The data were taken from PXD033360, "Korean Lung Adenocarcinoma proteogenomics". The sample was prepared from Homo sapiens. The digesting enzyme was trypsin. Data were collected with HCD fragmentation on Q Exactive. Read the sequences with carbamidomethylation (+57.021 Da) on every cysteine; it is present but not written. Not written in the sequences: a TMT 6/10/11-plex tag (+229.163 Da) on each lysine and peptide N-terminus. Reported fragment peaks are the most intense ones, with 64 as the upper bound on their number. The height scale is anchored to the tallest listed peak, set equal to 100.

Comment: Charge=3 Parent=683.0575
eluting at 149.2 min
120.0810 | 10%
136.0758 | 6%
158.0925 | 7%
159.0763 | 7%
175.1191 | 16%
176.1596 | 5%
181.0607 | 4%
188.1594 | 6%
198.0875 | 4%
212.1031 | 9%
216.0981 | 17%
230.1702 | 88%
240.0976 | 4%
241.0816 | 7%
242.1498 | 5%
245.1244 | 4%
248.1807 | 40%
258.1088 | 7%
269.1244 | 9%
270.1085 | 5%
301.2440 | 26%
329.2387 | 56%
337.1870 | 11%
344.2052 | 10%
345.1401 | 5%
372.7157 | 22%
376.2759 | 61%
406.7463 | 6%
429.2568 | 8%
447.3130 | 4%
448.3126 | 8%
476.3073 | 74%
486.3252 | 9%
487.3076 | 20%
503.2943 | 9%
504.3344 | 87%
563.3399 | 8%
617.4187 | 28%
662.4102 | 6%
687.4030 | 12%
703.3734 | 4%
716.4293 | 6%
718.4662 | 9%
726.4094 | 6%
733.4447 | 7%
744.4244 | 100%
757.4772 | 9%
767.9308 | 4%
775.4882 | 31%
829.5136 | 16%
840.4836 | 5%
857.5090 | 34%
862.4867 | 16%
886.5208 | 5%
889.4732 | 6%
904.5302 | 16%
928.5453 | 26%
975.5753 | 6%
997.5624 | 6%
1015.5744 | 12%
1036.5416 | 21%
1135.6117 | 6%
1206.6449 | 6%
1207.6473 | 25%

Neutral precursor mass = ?
2046.151 Da = 3 × (m/z − 1.00728).

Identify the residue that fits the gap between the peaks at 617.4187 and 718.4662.
Gap 101.0475: threonine (T), residue mass 101.0477.

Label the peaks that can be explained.
F immonium	120.0810
internal-AS	159.0763
internal-SQ-H2O	198.0875
internal-PN	212.1031
internal-SQ	216.0981
whole tag	230.1702
internal-QE-H2O	240.0976
internal-IQ	242.1498
internal-QE	258.1088
internal-PNG	269.1244
a1	301.2440
b1	329.2387
internal-SQE	345.1401
y1	376.2759
a2	448.3126
b2	476.3073
y2-H2O	486.3252
y2-NH3	487.3076
y2	504.3344
y3	617.4187
b4	687.4030
a5	716.4293
y4	718.4662
b5-H2O	726.4094
b5	744.4244
y5-H2O	757.4772
y5	775.4882
a6	829.5136
b6-NH3	840.4836
b6	857.5090
y6-H2O	886.5208
y6	904.5302
b7	928.5453
b8-H2O	997.5624
b8	1015.5744

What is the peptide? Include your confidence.
VFPNGLASQEGTIQK (confident)

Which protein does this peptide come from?
Pro-interleukin-16 (IL16, Q14005), residues 1144 to 1158.

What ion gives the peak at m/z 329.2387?
At m/z 329.2387: b1, corresponding to the first residue (V), charge 1+.

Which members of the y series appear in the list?
y1, y2, y3, y4, y5 and y6.

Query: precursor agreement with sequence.
Error -0.4 ppm vs. calculated m/z 683.0578.